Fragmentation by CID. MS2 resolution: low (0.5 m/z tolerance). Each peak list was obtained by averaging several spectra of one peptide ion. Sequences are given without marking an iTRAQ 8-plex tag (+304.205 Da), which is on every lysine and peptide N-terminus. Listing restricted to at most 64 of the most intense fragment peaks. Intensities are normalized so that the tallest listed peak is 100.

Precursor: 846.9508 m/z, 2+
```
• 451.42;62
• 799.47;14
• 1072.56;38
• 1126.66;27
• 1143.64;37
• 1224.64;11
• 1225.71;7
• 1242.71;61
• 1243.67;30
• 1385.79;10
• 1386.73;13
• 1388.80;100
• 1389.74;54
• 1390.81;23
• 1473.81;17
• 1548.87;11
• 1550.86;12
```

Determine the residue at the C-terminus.
It is lysine (K).

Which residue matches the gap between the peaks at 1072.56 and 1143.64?
The gap is 71.08, which matches alanine (A), residue mass 71.04.

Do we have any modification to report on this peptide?
No, none to report.

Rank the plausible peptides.
  MMMTSGEAVK | 99%

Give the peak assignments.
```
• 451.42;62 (y1+)
• 799.47;14 (b4+)
• 1072.56;38 (b7+)
• 1126.66;27 (y8+)
• 1143.64;37 (b8+)
• 1224.64;11 (b9-H2O+)
• 1225.71;7 (b9-H2O+ iso1)
• 1242.71;61 (b9+)
• 1243.67;30 (b9+ iso1)
• 1385.79;10 (?)
• 1386.73;13 (?)
• 1388.80;100 (?)
• 1389.74;54 (?)
• 1390.81;23 (?)
• 1473.81;17 (?)
• 1548.87;11 (?)
• 1550.86;12 (?)
```

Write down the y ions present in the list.
y1 and y8.

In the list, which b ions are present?
b4, b7, b8 and b9.